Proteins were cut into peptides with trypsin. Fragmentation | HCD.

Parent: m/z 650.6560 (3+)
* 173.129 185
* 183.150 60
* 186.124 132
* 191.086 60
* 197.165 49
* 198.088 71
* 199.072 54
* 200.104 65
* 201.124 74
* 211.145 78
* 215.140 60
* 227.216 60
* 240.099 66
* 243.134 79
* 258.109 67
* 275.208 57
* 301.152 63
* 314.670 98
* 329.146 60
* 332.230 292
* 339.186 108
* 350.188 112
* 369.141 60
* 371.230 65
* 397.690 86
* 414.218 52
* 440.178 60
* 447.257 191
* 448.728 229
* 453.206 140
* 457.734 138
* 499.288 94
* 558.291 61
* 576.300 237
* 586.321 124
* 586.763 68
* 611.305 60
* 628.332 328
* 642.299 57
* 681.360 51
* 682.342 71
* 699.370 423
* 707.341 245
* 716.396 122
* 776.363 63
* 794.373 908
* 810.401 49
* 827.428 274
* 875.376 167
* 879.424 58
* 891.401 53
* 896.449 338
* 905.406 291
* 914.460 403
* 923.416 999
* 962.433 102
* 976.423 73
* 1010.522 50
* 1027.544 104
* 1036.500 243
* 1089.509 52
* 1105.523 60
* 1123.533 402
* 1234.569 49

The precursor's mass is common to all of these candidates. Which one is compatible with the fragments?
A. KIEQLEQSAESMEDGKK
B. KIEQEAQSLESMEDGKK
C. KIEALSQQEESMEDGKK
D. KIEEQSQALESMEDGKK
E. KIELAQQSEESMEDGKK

Candidate B, KIEQEAQSLESMEDGKK. b and y ions matched: 11 for A, 21 for B, 10 for C, 15 for D and 10 for E.

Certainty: 0.99
Fragment matches:
- 275.208: y2
- 332.230: y3
- 447.257: y4
- 576.300: y5
- 707.341: y6
- 794.373: y7
- 397.690: y7^2
- 923.416: y8
- 1036.500: y9
- 1123.533: y10
- 371.230: b3
- 499.288: b4
- 628.332: b5
- 314.670: b5^2
- 699.370: b6
- 350.188: b6^2
- 827.428: b7
- 414.218: b7^2
- 914.460: b8
- 457.734: b8^2
- 1027.544: b9
- 558.291: y5-18
- 776.363: y7-18
- 905.406: y8-18
- 453.206: y8-18^2
- 1105.523: y10-18
- 1234.569: y11-17
- 611.305: b5-17
- 681.360: b6-18
- 682.342: b6-17
- 810.401: b7-17
- 896.449: b8-18
- 448.728: b8-18^2
- 1010.522: b9-17
- 173.129: int(SL-28)
- 186.124: int(GK)
- 200.104: int(AQ)
- 201.124: int(SL)
- 215.140: int(IE-28)
- 240.099: int(EQ-18)
- 243.134: int(IE)
- 258.109: int(EQ)
- 301.152: int(DGK)
- 329.146: int(QEA)